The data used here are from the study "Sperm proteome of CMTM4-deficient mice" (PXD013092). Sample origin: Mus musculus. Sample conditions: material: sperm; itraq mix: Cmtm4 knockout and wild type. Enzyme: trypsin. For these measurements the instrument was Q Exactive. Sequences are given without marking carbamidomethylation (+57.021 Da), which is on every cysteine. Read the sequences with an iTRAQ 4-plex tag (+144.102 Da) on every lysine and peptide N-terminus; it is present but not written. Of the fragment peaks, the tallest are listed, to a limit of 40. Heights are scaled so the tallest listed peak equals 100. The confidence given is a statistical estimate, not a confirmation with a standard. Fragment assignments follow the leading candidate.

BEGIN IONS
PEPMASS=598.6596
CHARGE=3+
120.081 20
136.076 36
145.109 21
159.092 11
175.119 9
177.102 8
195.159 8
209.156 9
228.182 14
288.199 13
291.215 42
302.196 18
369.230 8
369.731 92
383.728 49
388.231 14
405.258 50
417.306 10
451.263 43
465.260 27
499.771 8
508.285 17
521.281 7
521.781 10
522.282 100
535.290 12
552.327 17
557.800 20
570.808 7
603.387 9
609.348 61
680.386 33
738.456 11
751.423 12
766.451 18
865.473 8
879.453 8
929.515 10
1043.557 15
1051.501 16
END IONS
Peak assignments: 291.215 = y1 | 405.258 = y2 | 552.327 = y3 | 609.348 = y4 | 680.386 = y5 | 751.423 = y6 | 865.473 = y7 | 417.306 = b1 | 209.156 = b1(2+) | 603.387 = b2 | 302.196 = b2(2+) | 766.451 = b3 | 383.728 = b3(2+) | 929.515 = b4 | 465.260 = b4(2+) | 1043.557 = b5 | 522.282 = b5(2+) | 557.800 = b6(2+) | 388.231 = y2-NH3 | 738.456 = a3 | 120.081 = imm(F) | 136.076 = imm(Y) | 159.092 = imm(W) | 145.109 = tag ion
Peptide call: KWYYNAAGFNK, 0.99
Calculated monoisotopic mass: 1792.9626 Da; Precursor mass error: -3.1 ppm; Matched intensity: 69%; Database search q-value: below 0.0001; Protein's organism: Mus musculus; Neutral mass: 1792.957 Da